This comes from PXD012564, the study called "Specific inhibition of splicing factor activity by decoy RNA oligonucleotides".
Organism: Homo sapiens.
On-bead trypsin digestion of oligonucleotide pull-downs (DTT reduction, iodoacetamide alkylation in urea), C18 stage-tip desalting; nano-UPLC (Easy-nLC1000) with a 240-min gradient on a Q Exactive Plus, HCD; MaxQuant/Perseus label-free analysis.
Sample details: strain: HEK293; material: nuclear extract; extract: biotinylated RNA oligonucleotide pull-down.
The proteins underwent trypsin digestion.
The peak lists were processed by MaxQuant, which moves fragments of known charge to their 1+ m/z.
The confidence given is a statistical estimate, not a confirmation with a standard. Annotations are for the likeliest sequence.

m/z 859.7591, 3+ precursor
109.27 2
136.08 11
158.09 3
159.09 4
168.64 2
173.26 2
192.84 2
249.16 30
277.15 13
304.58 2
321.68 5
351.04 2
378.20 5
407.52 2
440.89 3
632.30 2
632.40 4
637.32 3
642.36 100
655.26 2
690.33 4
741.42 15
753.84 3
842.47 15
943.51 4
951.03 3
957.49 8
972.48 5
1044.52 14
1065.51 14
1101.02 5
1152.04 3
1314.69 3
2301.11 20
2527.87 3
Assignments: 642.36 y5 | 321.68 y5 2+ | 741.42 y6 | 842.47 y7 | 1314.69 y11 | 2301.11 y19 | 277.15 b2 | 378.20 b3 | 632.30 b10 2+ | 158.09 y1-NH3 | 249.16 a2 | 136.08 Y immonium | 159.09 W immonium
What it could be:
1. LYTAWAYQHELEETTVPEIQR | 0.90
Mods: none
Matched intensity: 71%
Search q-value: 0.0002
Measured neutral mass: 2576.255 Da
Order not fixed by the main ion series: L1-Y2, A4-E10, L11-T14, P17-R21